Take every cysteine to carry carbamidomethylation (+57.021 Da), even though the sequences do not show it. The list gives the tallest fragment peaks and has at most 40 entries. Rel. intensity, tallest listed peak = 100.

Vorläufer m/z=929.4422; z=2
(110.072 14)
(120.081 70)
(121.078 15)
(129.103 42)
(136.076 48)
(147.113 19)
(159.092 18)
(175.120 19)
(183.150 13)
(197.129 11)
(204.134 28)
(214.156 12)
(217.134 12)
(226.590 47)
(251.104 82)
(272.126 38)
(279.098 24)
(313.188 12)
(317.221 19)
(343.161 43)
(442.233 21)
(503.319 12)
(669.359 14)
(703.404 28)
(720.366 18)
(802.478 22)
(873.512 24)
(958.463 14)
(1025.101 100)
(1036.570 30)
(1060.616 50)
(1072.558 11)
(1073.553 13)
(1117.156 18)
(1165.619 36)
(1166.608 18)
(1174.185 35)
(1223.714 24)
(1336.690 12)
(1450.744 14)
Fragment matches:
ion	m/z
y1	147.11
y2	204.13
y3	317.22
y5	503.32
y7	703.40
y8	802.48
y9	873.51
y10	1036.57
y11	1165.62
y14	1450.74
b2	279.10
y1-H2O	129.10
a2	251.10
imm Y	136.08
Possible sequences:
- DYEDGLEYAVAESVIGK: 99%
Elemental formula: C82H124N18O31; Calculated mass: 1856.8680 Da; Precursor error: +1.0 ppm; Bond coverage: 11 of 16; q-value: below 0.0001; Measured neutral mass: 1856.870 Da

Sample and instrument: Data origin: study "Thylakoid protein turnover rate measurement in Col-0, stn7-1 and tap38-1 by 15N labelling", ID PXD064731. Species: Arabidopsis thaliana. Sample conditions: strain: Col-0; genotype: wild type; treatment: 15N metabolic labelling. The protease used was trypsin. Run on Orbitrap Exploris 240, fragmented with HCD.